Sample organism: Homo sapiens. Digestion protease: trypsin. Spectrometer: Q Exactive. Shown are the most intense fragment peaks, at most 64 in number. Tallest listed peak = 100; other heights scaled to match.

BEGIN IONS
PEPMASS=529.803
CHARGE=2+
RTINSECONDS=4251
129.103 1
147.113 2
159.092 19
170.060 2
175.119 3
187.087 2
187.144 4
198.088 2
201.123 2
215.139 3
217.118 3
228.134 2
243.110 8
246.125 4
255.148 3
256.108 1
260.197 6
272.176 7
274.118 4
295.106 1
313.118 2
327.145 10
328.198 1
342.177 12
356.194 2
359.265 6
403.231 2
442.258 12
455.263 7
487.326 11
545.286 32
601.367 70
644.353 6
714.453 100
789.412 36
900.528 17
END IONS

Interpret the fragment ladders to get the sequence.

Precursor m/z = 529.803, charge = 2+, neutral mass = 1057.591 Da.

y ladder, read from the C-terminal end, beginning with water plus a proton (19.018):
y1 147.113: +128.095 = K
y2 260.197: +113.084 = L/I
y3 359.265: +99.068 = V
y 487.326: +128.061 = perhaps Q, or A + G (order unknown)
y 601.367: +114.041 = N
y 714.453: +113.086 = L/I
y 900.528: +186.075 = W
What remains between the final y ion and the whole peptide (MH+)? 158.07 = perhaps A + S, or G + T (order unknown)

Partial sequence: <158.07>WLN<128.061>VLK. L = Leu or Ile.

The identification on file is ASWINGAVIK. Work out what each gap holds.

AS weighs 158.069, for the gap of 158.07.
GA weighs 128.059, for the gap of 128.061.
Whole peptide: calculated 1057.592 Da, measured 1057.591.

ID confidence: 0.99
Labelled peaks: y1 at 147.11, y2 at 260.20, y3 at 359.27, y5 at 487.33, y6 at 601.37, y7 at 714.45, y8 at 900.53, y1-18 at 129.10, y8-17^2+ at 442.26, b3-18 at 327.15, int. IN at 228.13, int. NGA at 243.11, int. SW-28 at 246.13, int. SW-18 at 256.11, int. SW at 274.12, int. NGAV at 342.18, int. INGA at 356.19, imm(W) at 159.09